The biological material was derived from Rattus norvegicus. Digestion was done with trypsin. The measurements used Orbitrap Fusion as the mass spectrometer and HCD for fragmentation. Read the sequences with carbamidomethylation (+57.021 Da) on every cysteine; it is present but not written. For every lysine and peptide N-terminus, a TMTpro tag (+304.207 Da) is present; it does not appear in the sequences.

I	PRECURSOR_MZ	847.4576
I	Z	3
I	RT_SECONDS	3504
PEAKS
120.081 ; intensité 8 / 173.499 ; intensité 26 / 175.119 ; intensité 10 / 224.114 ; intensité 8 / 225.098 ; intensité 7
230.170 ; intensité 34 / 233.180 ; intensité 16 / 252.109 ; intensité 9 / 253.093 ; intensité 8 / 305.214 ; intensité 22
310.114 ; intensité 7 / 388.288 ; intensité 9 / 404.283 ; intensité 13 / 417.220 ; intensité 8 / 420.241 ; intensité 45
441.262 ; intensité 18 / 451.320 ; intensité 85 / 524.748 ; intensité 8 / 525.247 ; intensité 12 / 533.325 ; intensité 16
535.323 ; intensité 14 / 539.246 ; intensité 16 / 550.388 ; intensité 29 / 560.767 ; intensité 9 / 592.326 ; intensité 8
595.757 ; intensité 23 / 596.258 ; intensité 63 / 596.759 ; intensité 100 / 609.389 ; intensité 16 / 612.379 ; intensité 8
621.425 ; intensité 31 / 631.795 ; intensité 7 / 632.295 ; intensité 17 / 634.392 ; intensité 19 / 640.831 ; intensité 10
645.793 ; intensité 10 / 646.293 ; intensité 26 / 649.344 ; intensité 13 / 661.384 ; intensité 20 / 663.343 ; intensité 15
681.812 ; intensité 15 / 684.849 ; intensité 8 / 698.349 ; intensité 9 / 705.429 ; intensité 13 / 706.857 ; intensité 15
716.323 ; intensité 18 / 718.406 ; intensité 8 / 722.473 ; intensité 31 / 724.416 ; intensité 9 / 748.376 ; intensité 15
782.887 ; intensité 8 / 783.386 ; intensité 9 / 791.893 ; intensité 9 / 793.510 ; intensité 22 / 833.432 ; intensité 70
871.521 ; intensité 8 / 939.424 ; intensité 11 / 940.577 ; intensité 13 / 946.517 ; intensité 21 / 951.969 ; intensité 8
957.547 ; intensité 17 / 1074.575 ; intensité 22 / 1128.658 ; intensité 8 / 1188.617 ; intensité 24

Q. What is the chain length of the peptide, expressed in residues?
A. 18 residues long.

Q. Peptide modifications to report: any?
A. None to report.

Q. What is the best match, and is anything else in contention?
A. DLQGDIQNHSTSFATAVK
Reliability: 0.99

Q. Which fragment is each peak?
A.
120.081 imm F
224.114 internal-NH-CO
225.098 internal-HS
252.109 internal-NH
305.214 tag ion
420.241 b1
451.320 y1
533.325 b2
550.388 y2
621.425 y3
661.384 b3
663.343 b9^2
698.349 b10-NH3^2
706.857 b10^2
718.406 b4
722.473 y4
748.376 b11-H2O^2
791.893 b12-H2O^2
793.510 y5
833.432 b5
940.577 y6
946.517 b6
951.969 b15-NH3^2
1074.575 b7
1128.658 y8
1188.617 b8

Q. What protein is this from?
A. Microtubule-actin cross-linking factor 1 (Macf1, D3ZHV2), residues 1594 to 1611.

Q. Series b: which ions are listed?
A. b1, b2, b3, b4, b5, b6, b7, b8, b9 and b10.

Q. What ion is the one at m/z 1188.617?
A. It is b8 at m/z 1188.617: the first 8 residues (DLQGDIQN), charge 1+.

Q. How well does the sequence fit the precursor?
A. theoretical_mz=847.4582; error=-0.7 ppm.